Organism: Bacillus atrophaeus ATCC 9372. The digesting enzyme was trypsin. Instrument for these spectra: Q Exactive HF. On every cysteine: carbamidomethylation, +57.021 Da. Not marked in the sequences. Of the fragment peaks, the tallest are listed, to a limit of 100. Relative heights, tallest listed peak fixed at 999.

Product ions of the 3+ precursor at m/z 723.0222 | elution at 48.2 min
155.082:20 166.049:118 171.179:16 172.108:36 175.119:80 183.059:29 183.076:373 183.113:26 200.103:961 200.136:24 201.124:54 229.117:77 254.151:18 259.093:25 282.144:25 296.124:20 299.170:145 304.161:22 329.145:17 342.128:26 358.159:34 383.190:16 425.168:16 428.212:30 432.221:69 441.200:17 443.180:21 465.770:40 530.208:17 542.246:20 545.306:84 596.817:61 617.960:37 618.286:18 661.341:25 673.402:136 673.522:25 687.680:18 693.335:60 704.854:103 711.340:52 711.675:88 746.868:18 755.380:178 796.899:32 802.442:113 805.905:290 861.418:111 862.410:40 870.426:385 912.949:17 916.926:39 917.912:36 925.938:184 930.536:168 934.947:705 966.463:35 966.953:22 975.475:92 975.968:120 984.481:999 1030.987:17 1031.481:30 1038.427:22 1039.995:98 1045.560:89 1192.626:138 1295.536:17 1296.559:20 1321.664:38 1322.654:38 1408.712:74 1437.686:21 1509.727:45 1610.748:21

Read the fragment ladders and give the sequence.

With a charge of 3+, the precursor at m/z 723.0222 amounts to 2166.045 Da as a neutral molecule.

The y ladder begins at 19.018 (water plus a proton) and is read from the C-terminus:
y1 175.119: +156.101 = R
y2 304.161: +129.042 = E
y3 432.221: +128.060 = Q
y4 545.306: +113.085 = L/I
y5 673.402: +128.096 = K
y6 802.442: +129.040 = E
y7 930.536: +128.094 = K
y8 1045.560: +115.024 = D
y9 1192.626: +147.066 = F
y10 1321.664: +129.038 = E
y11 1408.712: +87.048 = S
Taking the last y ion from MH+ leaves 758.34 = a stretch that the mass alone does not identify

b ions read from the N-terminal end; the starting point is a proton (1.007):
b2 200.103: +199.096 = possibly A + Q (order not shown)
b3 299.170: +99.067 = V
b4 428.212: +129.042 = E

Between the cleavages of b 428.212 and y 1408.712, by the precursor mass: 331.14 = a stretch that the mass alone does not identify

So far the sequence reads <gap 199.096>VE<gap 331.14>SEFDKEKLQER, with masses in place of the unread parts. Mass does not tell L from I, so L stands for either.

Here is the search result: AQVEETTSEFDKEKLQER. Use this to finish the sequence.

AQ accounts for the 199.096 gap (calc. 199.096).
ETT accounts for the 331.14 gap (calc. 331.138).
The peptide's calculated mass is 2166.044 Da.

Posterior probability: 99%
Explained peaks: 172.108 -> a_2; 175.119 -> y_1; 183.076 -> b_2-NH3; 200.103 -> b_2; 201.124 -> int(VE-CO); 229.117 -> int(VE); 259.093 -> int(EE); 282.144 -> b_3-NH3; 299.170 -> b_3; 304.161 -> y_2; 358.159 -> int(VEE); 428.212 -> b_4; 432.221 -> y_3; 465.770 -> y_7 2+; 545.306 -> y_4; 596.817 -> y_9 2+; 661.341 -> y_10 2+; 673.402 -> y_5; 704.854 -> y_11 2+; 746.868 -> y_12-NH3 2+; 755.380 -> y_12 2+; 796.899 -> y_13-H2O 2+; 802.442 -> y_6; 805.905 -> y_13 2+; 861.418 -> y_14-H2O 2+; 870.426 -> y_14 2+; 925.938 -> y_15-H2O 2+; 930.536 -> y_7; 934.947 -> y_15 2+; 975.475 -> y_16-H2O 2+; 975.968 -> y_16-NH3 2+; 984.481 -> y_16 2+; 1039.995 -> y_17-NH3 2+; 1045.560 -> y_8; 1192.626 -> y_9; 1321.664 -> y_10; 1408.712 -> y_11